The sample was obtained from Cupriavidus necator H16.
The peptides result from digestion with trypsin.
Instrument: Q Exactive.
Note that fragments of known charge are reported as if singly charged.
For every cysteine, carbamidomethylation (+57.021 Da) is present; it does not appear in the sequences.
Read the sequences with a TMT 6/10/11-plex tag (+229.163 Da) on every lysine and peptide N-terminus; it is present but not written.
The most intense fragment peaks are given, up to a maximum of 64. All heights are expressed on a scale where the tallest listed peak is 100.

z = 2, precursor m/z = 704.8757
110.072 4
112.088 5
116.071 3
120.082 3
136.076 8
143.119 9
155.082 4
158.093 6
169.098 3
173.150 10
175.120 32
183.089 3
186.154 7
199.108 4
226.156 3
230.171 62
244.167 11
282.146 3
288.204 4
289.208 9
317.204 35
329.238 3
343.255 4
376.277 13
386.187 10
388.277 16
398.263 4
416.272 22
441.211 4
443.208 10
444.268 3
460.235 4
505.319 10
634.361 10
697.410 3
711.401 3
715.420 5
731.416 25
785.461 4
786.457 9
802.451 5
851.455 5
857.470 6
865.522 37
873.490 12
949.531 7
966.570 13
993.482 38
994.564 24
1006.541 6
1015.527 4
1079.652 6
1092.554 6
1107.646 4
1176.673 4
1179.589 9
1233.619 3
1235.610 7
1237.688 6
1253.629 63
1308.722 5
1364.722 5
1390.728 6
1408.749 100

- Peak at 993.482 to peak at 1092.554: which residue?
  A difference of 99.072 is observed; it matches valine (V), residue mass 99.068.

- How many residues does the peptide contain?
  Residue count: 11.

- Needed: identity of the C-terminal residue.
  Arginine, symbol R.

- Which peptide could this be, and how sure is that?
  SVPTTAYGPMR
Estimated probability: 99%

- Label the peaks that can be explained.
  1408.749 -> parent+, 230.171 -> whole tag, 993.482 -> y_9+, 317.204 -> b_1+, 175.120 -> y_1+, 416.272 -> b_2+, 388.277 -> a_2+, 443.208 -> y_4-NH3+, 386.187 -> y_3-NH3+, 289.208 -> a_1+, 786.457 -> b_6+, 136.076 -> Y immonium, 949.531 -> b_7+, 1092.554 -> y_10+, 158.093 -> y_1-NH3+, 1006.541 -> b_8+, 715.420 -> b_5+, 112.088 -> R-NH3 immonium, 398.263 -> b_2-H2O+, 460.235 -> y_4+, 697.410 -> b_5-H2O+